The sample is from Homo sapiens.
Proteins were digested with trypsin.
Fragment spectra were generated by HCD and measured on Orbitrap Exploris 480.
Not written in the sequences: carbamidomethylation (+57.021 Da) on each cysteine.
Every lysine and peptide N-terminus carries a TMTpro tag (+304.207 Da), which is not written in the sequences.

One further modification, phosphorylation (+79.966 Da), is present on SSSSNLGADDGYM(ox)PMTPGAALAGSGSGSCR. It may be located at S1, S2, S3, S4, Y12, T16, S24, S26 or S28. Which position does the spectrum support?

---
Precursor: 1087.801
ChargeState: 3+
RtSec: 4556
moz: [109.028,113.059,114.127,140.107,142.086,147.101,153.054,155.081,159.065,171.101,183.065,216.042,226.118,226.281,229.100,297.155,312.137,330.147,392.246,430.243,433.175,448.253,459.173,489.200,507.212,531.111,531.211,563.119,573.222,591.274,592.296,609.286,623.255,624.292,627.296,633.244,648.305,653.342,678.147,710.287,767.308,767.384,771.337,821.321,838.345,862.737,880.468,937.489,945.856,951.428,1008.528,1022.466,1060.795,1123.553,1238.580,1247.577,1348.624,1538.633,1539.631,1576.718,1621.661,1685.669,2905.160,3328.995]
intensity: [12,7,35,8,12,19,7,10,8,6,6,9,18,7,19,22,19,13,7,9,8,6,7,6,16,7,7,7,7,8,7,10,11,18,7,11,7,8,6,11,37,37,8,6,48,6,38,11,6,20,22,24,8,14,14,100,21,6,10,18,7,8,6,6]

The location is Y12: SSSSNLGADDGY(ph)M(ox)PMTPGAALAGSGSGSCR. y15 at 1348.624, y17 at 1576.718 and b13 at 1685.669 can be matched with the modification on Y12, but not with it on T16. The signal assigned to b5 at 767.384, b6 at 880.468 and b8 at 1008.528 is compatible with Y12 and not with S4. Ion evidence (b5 at 767.384, b6 at 880.468 and b8 at 1008.528) fits Y12, not S3.

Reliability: secure, 98%
Ions assigned: y6 = 623.26 | y7 = 710.29 | y8 = 767.31 | y9 = 838.35 | y10 = 951.43 | y11 = 1022.47 | y14 = 1247.58 | y14²⁺ = 624.29 | y15 = 1348.62 | y17 = 1576.72 | b1 = 392.25 | b4 = 653.34 | b5 = 767.38 | b6 = 880.47 | b7 = 937.49 | b8 = 1008.53 | b9 = 1123.55 | b10 = 1238.58 | b12 = 1538.63 | b13 = 1685.67 | y9-NH3 = 821.32 | b13-CH4SO = 1621.66 | int(PG) = 155.08 | int(PGA) = 226.12 | int(PM) = 229.10 | int(PGAA) = 297.16 | int(PMT-H2O) = 312.14 | int(PMT) = 330.15 | int(DDGY(ph)) = 531.11 | int(DGY(ph)M(ox)) = 563.12 | immonium Y(ph) = 216.04 | b12+i = 1539.63